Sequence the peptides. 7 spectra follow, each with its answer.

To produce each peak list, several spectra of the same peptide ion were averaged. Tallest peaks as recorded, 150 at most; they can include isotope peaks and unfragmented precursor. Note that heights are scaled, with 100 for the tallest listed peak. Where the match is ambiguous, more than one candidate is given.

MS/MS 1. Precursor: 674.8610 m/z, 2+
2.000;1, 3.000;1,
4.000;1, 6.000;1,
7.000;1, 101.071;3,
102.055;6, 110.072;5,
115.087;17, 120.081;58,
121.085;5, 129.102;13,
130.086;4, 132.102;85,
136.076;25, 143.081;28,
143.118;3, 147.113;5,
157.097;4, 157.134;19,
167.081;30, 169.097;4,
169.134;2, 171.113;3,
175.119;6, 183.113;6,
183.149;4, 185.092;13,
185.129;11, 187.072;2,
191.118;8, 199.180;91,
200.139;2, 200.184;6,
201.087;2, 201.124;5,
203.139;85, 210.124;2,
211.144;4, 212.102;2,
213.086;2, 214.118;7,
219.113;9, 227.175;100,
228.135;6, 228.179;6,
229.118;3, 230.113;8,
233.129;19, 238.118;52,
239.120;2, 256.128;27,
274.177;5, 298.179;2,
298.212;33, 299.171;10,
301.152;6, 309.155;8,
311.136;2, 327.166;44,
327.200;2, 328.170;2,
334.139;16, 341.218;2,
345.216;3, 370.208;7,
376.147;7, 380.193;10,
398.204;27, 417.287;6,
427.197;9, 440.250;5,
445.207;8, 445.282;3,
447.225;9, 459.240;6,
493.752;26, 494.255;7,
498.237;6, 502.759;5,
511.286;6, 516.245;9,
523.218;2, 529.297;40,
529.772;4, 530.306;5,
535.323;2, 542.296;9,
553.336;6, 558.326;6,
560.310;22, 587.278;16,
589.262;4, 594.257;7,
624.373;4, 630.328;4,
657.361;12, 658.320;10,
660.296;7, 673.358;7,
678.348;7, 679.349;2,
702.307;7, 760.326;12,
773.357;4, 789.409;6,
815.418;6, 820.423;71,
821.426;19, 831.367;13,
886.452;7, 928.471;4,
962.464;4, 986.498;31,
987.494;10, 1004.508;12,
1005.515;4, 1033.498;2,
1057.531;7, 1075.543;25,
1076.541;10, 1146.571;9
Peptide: LLAFDPYPSAAAL (99%)
Chemical formula: C65H97N13O18
Calculated mass: 1347.7075 Da
Bond coverage: 10 of 12
From protein: D-lactate dehydrogenase (ldhA, P52643)
Protein positions: 170-182
Labelled peaks:
132.102 y1
203.139 y2
274.177 y3
345.216 y4
529.297 y6
789.409 y8
227.175 b2
298.212 b3
445.282 b4
560.310 b5
657.361 b6
820.423 b7
1004.508 b9
1075.543 b10
185.129 y2-H2O
327.200 y4-H2O
511.286 y6-H2O
1033.498 y10-H2O
542.296 b5-H2O
986.498 b9-H2O
1057.531 b10-H2O
199.180 a2
417.287 a4
115.087 int AA-CO
143.081 int AA
157.097 int PS-CO
167.081 int PS-H2O
185.092 int PS
191.118 int AF-CO
212.102 int SAA-H2O
213.086 int DP
214.118 int AAA
219.113 int AF
230.113 int SAA
238.118 int PSA-H2O
256.128 int PSA
301.152 int SAAA
327.166 int PSAA
334.139 int AFD
376.147 int DPY
398.204 int PSAAA
445.207 int PYPS
447.225 int LAFD
516.245 int PYPSA
523.218 int FDPY
587.278 int PYPSAA
120.081 imm. F
136.076 imm. Y
121.085 imm. F 13C
200.184 a2 13C
228.179 b2 13C
239.120 int PSA-H2O 13C
328.170 int PSAA 13C
530.306 y6 13C
821.426 b7 13C
987.494 b9-H2O 13C
1005.515 b9 13C
1076.541 b10 13C

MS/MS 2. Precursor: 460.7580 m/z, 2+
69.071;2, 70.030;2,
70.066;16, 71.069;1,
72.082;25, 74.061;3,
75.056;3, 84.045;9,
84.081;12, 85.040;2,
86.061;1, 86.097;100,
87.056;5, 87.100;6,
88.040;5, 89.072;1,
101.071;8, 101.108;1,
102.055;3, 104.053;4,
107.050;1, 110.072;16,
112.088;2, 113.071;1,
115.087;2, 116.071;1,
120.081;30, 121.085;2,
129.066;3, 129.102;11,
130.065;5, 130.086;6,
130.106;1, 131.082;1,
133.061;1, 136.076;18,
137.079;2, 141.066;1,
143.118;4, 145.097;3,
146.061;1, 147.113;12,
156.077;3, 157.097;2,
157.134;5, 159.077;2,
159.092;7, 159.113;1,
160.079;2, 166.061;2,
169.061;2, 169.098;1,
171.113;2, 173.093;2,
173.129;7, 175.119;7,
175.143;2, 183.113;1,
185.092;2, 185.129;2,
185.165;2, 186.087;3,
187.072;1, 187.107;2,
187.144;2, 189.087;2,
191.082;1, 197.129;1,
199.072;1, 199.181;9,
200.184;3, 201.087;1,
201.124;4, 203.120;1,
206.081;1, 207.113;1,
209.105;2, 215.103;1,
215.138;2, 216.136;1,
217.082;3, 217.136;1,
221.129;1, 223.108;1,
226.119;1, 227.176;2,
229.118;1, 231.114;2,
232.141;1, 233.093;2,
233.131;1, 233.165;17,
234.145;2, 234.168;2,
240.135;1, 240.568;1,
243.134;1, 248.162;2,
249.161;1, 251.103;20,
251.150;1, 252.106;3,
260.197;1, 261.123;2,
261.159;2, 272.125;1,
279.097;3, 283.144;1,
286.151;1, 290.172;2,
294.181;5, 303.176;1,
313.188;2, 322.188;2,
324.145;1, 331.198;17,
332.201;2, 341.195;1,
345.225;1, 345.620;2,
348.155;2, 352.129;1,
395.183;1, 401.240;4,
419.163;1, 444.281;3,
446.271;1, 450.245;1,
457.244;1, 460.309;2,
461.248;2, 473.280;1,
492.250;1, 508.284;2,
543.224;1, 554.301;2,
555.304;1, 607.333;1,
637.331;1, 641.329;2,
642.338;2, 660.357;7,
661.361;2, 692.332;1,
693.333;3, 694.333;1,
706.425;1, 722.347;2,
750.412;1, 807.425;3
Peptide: LFSELPSK (99%)
Chemical formula: C43H69N9O13
Calculated mass: 919.5015 Da
Bond coverage: 6 of 7
From protein: tRNA-modifying protein YgfZ (ygfZ, P0ADE8)
Protein positions: 132-139
Labelled peaks:
147.113 y1
234.145 y2
331.198 y3
444.281 y4
660.357 y6
807.425 y7
261.159 b2
129.102 y1-H2O
130.086 y1-NH3
216.136 y2-H2O
313.188 y3-H2O
233.165 a2
157.097 int PS-CO
185.092 int PS
189.087 int SE-CO
199.072 int SE-H2O
215.138 int EL-CO
217.082 int SE
243.134 int EL
70.066 imm. P
84.045 imm. E-H2O
84.081 imm. K-NH3
86.097 imm. L/I
101.108 imm. K
102.055 imm. E
120.081 imm. F
71.069 imm. P 13C
87.100 imm. L/I 13C
121.085 imm. F 13C
130.106 y1-H2O 13C
234.168 a2 13C
332.201 y3 13C
661.361 y6 13C

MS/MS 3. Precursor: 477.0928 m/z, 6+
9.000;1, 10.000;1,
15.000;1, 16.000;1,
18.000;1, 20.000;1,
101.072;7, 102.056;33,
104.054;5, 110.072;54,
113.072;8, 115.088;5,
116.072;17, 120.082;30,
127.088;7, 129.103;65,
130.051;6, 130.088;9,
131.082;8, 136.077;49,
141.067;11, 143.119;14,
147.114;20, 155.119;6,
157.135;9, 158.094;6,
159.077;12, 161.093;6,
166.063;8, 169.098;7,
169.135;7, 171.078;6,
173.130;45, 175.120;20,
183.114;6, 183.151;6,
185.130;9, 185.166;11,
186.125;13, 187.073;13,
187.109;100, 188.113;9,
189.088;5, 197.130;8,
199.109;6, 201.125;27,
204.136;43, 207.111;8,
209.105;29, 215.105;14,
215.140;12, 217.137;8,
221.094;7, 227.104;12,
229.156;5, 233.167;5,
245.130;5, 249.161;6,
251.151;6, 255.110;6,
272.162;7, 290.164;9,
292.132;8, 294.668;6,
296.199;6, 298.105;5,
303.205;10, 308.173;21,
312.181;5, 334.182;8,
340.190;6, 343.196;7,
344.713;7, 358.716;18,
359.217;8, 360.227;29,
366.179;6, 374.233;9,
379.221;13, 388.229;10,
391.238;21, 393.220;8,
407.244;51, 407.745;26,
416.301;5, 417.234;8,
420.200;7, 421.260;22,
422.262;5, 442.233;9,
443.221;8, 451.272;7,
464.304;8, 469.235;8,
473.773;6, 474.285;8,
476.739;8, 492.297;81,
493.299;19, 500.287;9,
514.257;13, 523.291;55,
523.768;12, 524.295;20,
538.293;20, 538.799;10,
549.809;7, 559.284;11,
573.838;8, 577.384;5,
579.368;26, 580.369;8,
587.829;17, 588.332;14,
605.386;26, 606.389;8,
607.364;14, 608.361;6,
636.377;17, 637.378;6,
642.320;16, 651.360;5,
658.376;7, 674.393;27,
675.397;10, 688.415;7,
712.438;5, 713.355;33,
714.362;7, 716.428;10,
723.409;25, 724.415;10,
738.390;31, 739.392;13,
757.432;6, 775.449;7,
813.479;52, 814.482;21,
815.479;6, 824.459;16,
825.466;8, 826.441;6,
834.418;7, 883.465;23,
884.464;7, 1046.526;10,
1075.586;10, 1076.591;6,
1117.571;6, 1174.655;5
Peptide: LKDLHPELEVIGTNAEDAVPHYLRK (99%)
Chemical formula: C128H205N35O39
Calculated mass: 2856.5134 Da
Bond coverage: 13 of 24
Labelled peaks:
147.114 y1
416.301 y3
579.368 y4
716.428 y5
358.716 y5 2+
813.479 y6
407.244 y6 2+
492.297 y8 2+
549.809 y9 2+
607.364 b5
417.234 b7 2+
473.773 b8 2+
1075.586 b9
538.293 b9 2+
1174.655 b10
587.829 b10 2+
723.409 b13 2+
129.103 y1-H2O
130.088 y1-NH3
883.465 y16-NH3 2+
1117.571 y20-NH3 2+
340.190 b3-NH3
272.162 int IGT
366.179 int DLH
469.235 int PELE
102.056 imm. E
110.072 imm. H
136.077 imm. Y
359.217 y5 2+ 13C
407.745 y6 2+ 13C
538.799 b9 2+ 13C
580.369 y4 13C
588.332 b10 2+ 13C
608.361 b5 13C
814.482 y6 13C
815.479 y6 13C2
1076.591 b9 13C

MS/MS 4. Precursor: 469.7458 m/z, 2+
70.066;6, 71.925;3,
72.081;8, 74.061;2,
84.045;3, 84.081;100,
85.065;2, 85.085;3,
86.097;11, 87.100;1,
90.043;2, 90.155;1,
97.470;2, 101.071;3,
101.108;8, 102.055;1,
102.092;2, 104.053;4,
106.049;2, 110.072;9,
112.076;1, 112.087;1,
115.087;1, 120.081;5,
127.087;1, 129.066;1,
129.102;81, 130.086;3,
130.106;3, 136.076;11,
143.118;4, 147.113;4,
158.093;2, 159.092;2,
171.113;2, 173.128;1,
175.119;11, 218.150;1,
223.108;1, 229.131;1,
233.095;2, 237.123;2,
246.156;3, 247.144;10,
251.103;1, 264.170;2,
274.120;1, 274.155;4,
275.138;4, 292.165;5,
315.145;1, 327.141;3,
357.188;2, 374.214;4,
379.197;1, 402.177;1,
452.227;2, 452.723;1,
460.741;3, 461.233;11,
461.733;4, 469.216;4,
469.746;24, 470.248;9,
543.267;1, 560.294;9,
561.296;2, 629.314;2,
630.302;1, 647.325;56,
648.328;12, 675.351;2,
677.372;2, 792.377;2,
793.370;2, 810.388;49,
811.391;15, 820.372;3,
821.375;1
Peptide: KYSWQAR (99%)
Chemical formula: C43H63N13O11
Calculated mass: 937.4770 Da
Bond coverage: 6 of 6
From protein: Aerobic glycerol-3-phosphate dehydrogenase (glpD, P13035)
Protein positions: 194-200
Labelled peaks:
175.119 y1
246.156 y2
374.214 y3
560.294 y4
647.325 y5
810.388 y6
292.165 b2
379.197 b3
158.093 y1-NH3
229.131 y2-NH3
357.188 y3-NH3
543.267 y4-NH3
629.314 y5-H2O
630.302 y5-NH3
792.377 y6-H2O
274.155 b2-H2O
275.138 b2-NH3
101.108 a1
264.170 a2
460.741 p-H2O 2+
461.233 p-NH3 2+
469.746 p 2+
402.177 int SWQ
84.045 imm. Q-NH3
84.081 imm. K-NH3
101.071 imm. Q
112.087 imm. R-NH3
136.076 imm. Y
159.092 imm. W
85.085 imm. K-NH3 13C
461.733 p-NH3 2+ 13C
470.248 p 2+ 13C
561.296 y4 13C
648.328 y5 13C
793.370 y6-H2O 13C
811.391 y6 13C

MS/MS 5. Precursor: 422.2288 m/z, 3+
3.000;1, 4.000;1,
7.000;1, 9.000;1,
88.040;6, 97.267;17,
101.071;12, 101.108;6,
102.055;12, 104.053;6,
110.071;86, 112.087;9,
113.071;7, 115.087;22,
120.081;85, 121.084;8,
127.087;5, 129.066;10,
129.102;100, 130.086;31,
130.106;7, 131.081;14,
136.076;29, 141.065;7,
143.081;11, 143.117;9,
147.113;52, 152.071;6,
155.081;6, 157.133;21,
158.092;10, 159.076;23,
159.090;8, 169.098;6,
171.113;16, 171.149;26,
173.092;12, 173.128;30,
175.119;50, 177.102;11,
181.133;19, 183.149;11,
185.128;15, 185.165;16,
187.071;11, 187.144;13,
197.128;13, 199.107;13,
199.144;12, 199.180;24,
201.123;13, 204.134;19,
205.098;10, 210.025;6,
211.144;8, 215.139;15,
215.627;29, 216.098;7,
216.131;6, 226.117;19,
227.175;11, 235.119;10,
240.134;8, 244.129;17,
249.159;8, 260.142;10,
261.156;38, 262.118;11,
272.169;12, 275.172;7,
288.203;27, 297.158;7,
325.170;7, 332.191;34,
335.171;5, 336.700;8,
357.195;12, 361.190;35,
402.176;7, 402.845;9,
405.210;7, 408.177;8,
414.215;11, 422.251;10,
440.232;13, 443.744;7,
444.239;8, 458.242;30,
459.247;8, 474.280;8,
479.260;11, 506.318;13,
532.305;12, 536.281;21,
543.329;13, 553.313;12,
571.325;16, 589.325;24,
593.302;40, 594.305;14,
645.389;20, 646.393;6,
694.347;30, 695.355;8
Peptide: KMTPITGGFANK (99%)
Chemical formula: C56H93N15O16S
Calculated mass: 1263.6645 Da
Bond coverage: 10 of 11
From protein: Outer membrane porin PhoE (phoE, P02932)
Protein positions: 253-264
Labelled peaks:
147.113 y1
261.156 y2
131.081 y2 2+
332.191 y3
479.260 y4
240.134 y4 2+
536.281 y5
593.302 y6
297.158 y6 2+
694.347 y7
260.142 b2
361.190 b3
458.242 b4
571.325 b5
129.102 y1-H2O
130.086 y1-NH3
244.129 y2-NH3
443.744 y9-H2O 2+
444.239 y9-NH3 2+
440.232 b4-H2O
553.313 b5-H2O
101.108 a1
543.329 a5
216.098 int TGG
262.118 int GGF
104.053 imm. M
120.081 imm. F
121.084 imm. F 13C
130.106 y1-H2O 13C
459.247 b4 13C
594.305 y6 13C
695.355 y7 13C

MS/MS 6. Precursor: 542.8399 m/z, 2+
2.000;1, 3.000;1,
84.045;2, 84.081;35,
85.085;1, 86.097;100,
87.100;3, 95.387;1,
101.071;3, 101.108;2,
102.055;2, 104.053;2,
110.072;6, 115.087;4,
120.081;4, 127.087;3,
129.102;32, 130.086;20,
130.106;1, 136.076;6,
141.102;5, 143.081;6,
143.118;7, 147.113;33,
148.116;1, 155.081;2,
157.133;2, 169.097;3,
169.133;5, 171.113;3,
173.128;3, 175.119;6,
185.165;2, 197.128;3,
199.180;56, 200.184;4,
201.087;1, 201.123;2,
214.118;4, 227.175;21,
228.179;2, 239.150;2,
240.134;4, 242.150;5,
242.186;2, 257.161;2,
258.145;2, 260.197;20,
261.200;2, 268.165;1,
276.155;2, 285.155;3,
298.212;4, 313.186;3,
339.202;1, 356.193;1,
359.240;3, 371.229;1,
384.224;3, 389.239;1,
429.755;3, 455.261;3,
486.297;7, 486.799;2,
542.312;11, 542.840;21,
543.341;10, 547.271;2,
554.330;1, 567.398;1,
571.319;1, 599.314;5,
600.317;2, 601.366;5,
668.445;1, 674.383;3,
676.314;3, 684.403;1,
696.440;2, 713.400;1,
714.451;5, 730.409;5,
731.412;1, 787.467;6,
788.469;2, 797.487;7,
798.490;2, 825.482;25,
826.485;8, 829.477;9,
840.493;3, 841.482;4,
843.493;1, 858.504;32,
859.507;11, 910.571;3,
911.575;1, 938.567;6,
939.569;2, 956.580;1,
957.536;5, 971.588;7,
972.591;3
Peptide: LLALREELK (99%)
Chemical formula: C49H89N13O14
Calculated mass: 1083.6652 Da
Bond coverage: 8 of 8
From protein: Phospho-2-dehydro-3-deoxyheptonate aldolase, Phe-sensitive (aroG, P0AB91)
Protein positions: 76-84
Labelled peaks:
147.113 y1
260.197 y2
389.239 y3
674.383 y5
787.467 y6
858.504 y7
429.755 y7 2+
971.588 y8
486.297 y8 2+
227.175 b2
298.212 b3
567.398 b5
696.440 b6
825.482 b7
938.567 b8
129.102 y1-H2O
130.086 y1-NH3
242.186 y2-H2O
371.229 y3-H2O
840.493 y7-H2O
841.482 y7-NH3
199.180 a2
668.445 a6
797.487 a7
910.571 a8
542.840 p 2+
84.045 imm. E-H2O
84.081 imm. K-NH3
86.097 imm. L/I
101.108 imm. K
102.055 imm. E
85.085 imm. K-NH3 13C
87.100 imm. L/I 13C
130.106 y1-H2O 13C
148.116 y1 13C
200.184 a2 13C
228.179 b2 13C
261.200 y2 13C
486.799 y8 2+ 13C
543.341 p 2+ 13C
788.469 y6 13C
798.490 a7 13C
826.485 b7 13C
859.507 y7 13C
911.575 a8 13C
939.569 b8 13C
972.591 y8 13C

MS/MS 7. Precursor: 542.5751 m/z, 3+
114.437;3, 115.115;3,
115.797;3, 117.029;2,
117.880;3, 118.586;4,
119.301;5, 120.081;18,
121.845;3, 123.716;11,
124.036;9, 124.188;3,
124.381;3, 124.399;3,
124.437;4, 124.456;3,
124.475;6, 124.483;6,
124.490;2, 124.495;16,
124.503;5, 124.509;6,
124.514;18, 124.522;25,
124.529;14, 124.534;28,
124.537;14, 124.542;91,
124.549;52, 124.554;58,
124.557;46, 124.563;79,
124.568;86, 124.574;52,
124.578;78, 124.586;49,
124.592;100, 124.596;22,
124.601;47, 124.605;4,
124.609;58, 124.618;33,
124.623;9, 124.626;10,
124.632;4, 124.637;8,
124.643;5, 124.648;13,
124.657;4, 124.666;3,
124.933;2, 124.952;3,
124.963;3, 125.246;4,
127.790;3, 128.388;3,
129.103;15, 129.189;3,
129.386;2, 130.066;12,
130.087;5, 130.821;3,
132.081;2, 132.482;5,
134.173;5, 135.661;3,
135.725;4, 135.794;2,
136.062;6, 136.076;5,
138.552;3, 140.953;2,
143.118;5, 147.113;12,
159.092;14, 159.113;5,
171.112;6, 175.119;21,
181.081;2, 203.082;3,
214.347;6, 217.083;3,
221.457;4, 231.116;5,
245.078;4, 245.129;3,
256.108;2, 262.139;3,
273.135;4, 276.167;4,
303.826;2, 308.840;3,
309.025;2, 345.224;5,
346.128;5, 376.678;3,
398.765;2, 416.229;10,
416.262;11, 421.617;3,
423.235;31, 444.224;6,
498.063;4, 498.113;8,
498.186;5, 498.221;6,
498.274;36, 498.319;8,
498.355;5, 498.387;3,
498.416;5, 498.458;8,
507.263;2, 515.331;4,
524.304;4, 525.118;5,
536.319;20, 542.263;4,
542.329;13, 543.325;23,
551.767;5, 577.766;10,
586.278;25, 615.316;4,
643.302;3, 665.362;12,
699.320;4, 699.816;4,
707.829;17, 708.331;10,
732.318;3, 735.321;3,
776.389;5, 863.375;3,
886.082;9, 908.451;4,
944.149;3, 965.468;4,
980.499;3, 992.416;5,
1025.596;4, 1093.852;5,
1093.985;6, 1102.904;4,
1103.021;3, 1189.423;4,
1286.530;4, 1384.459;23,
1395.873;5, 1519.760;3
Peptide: LGWSH[Phospho]GDQEIFTR (90%)
Chemical formula: C69H101N20O24P
Calculated mass: 1624.7035 Da
Bond coverage: 9 of 12
From protein: Glutamate--tRNA ligase (gltX, P04805)
Protein positions: 267-279
Labelled peaks:
175.119 y1
276.167 y2
423.235 y3
536.319 y4
665.362 y5
908.451 y7
965.468 y8
171.112 b2
444.224 b4
776.389 y6-NH3
143.118 a2
416.229 a4
120.081 imm. F
159.092 imm. W

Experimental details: The sample was prepared from Escherichia coli. Ions fragmented via HCD.